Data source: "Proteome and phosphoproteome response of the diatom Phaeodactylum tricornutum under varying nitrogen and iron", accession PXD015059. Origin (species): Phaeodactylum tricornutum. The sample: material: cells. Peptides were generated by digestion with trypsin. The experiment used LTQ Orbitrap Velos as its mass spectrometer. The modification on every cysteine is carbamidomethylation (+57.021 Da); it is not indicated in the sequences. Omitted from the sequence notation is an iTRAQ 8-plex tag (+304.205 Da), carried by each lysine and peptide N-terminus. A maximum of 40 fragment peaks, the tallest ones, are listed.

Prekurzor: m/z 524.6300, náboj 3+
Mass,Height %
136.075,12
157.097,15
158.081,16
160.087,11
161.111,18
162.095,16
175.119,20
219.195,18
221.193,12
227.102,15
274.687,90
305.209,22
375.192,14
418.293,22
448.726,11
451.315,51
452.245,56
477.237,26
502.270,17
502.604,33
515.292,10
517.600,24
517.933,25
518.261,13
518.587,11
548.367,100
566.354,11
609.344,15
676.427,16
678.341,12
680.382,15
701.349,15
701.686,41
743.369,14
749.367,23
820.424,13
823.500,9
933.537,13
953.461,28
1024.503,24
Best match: M(ox)PEAFGAPK
Certainty: 99%
Elemental formula: C57[13C]14H114N16[15N]2O19S | Calculated monoisotopic mass: 1570.8639 Da | Mass error: +2.7 ppm | Measured neutral mass: 1570.868 Da
Assigned peaks: 227.102 is int. PE, 274.687 is y2 2+, 305.209 is whole tag, 451.315 is y1, 452.245 is b1, 548.367 is y2, 676.427 is y4, 678.341 is b3, 749.367 is b4, 823.500 is y5, 953.461 is b6, 1024.503 is b7